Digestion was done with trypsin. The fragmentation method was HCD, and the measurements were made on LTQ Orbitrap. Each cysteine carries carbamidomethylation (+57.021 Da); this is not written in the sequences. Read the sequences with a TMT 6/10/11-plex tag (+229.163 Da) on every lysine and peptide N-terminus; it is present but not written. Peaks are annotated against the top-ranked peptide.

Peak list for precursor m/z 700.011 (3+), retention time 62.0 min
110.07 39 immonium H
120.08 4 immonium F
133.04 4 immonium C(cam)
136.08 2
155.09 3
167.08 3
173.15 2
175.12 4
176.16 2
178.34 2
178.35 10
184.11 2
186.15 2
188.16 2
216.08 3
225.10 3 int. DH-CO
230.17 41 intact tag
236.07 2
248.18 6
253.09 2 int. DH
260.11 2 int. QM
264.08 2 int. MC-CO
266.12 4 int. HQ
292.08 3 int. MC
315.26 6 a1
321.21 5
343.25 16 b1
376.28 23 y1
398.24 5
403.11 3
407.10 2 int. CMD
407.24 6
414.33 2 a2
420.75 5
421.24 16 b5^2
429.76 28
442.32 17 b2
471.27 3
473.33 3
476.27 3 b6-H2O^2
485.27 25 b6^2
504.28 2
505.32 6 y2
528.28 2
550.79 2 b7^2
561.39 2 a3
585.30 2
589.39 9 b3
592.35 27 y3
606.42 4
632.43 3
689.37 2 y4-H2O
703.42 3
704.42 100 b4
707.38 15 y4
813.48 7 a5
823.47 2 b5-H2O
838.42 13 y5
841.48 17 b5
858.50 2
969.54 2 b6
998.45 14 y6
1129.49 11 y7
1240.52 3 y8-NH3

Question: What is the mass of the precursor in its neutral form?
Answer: With 1.00728 as the proton mass, (m/z − 1.00728) × 3 = 2097.011 Da.

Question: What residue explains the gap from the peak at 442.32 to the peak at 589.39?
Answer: The residue matching the gap of 147.07 is phenylalanine (F), residue mass 147.07.

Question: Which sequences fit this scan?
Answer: LVFDHQMCMDSEK
Conf.: almost certain

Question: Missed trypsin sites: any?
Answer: There are none.

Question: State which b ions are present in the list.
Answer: b1, b2, b3, b4, b5, b6 and b7.

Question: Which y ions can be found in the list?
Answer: y1, y2, y3, y4, y5, y6 and y7.